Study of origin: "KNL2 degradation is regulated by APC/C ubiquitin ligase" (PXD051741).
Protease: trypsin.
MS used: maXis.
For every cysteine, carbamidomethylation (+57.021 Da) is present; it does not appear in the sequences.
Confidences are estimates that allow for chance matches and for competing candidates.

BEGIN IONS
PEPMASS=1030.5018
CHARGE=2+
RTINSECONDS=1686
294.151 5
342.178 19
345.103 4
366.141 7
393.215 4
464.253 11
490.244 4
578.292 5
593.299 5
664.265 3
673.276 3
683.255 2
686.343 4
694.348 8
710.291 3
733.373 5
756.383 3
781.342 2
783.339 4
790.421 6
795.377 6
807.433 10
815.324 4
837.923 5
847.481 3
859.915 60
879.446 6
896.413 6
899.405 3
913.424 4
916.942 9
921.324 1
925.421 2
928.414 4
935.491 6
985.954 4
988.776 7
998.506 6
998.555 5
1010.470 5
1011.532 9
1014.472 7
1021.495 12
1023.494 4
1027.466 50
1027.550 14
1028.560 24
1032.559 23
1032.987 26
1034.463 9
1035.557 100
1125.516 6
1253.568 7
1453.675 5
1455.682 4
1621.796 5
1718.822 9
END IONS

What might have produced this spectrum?
VQNPPASIQTSENTEAVM[+15.9949]K
Confidence in the match: 0.99

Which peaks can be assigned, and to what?
294.151 y2; 342.178 b3; 393.215 y3; 464.253 y4; 593.299 y5; 694.348 b7; 790.421 b8-NH3; 807.433 b8; 859.915 y16++; 916.942 y17++; 935.491 b9; 998.506 precursor-CH4SO++; 1021.495 precursor-H2O++; 1125.516 y10; 1253.568 y11; 1453.675 y13; 1621.796 y15; 1718.822 y16

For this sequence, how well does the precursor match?
Calculated m/z 1030.5019 implies an error of -0.1 ppm.